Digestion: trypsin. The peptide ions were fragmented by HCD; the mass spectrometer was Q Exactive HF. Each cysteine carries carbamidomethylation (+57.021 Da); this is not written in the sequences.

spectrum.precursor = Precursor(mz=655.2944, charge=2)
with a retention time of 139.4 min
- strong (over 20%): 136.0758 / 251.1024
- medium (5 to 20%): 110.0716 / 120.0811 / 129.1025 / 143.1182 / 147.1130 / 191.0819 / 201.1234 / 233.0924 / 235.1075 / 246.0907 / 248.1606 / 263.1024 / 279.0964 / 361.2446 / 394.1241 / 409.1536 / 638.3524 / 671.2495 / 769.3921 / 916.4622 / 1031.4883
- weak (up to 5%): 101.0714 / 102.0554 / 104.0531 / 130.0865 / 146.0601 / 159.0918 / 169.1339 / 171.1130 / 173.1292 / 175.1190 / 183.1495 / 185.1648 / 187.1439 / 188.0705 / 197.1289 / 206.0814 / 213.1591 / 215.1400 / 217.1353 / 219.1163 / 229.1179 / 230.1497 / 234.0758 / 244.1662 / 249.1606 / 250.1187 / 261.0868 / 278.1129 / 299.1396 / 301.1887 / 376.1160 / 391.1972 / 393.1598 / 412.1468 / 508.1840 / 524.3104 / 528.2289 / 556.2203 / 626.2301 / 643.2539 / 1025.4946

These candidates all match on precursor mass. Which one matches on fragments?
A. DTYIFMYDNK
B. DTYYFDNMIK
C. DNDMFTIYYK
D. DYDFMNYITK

The peptide is DYDFMNYITK (D). Count of matched b and y ions: 1 for A, 1 for B, 1 for C and 10 for D.

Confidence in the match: 99%
Identified fragments: 104.0531 Imm-M, 120.0811 Imm-F, 129.1025 y1-H2O, 130.0865 y1-NH3, 136.0758 Imm-Y, 147.1130 y1, 187.1439 internal IT-CO, 197.1289 internal IT-H2O, 215.1400 internal IT, 230.1497 y2-H2O, 235.1075 internal DF-CO, 246.0907 internal MN, 248.1606 y2, 250.1187 internal NY-CO, 251.1024 a2, 261.0868 b2-H2O, 263.1024 internal DF, 278.1129 internal NY, 279.0964 b2, 361.2446 y3, 376.1160 b3-H2O, 391.1972 internal NYI, 393.1598 internal FMN, 394.1241 b3, 409.1536 internal MNY, 508.1840 internal DFMN, 524.3104 y4, 556.2203 internal FMNY, 638.3524 y5, 769.3921 y6, 916.4622 y7, 1031.4883 y8